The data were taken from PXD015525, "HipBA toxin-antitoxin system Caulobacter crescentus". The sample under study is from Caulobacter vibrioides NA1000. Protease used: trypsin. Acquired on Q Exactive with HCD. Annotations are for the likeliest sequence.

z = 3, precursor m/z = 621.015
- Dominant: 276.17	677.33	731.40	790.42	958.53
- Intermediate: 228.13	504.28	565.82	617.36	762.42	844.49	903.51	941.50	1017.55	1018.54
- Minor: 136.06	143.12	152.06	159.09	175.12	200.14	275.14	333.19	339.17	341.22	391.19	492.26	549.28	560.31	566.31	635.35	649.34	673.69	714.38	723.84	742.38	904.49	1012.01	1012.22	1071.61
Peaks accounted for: y1 175.12; y2 276.17; y3 391.19; y4 504.28; y5 617.36; y6 731.40; y7 844.49; y8 958.53; y9 1071.61; b4 492.26; b5 549.28; b5^2+ 275.14; b6 677.33; b6^2+ 339.17; b7 790.42; b8 903.51; b9 1017.55; b10^2+ 565.82; y6-NH3 714.38; y8-NH3 941.50; a6 649.34; a7 762.42; internal LN-CO 200.14; internal LN 228.13; internal LLN 341.22
Leading candidate: RATYGQLLNLNLLDTR
Reliability: confident, 99%
Elemental formula: C81H137N25O25
Calculated mass: 1860.0217 Da
Explained intensity: 83%
Bond coverage: 12 of 15
Protein match: Alkaline phosphatase (CCNA_01636, A0A0H3C7W8)
Organism: Caulobacter vibrioides
Observed mass: 1860.023 Da
Residues the ladder does not order: R1-Y4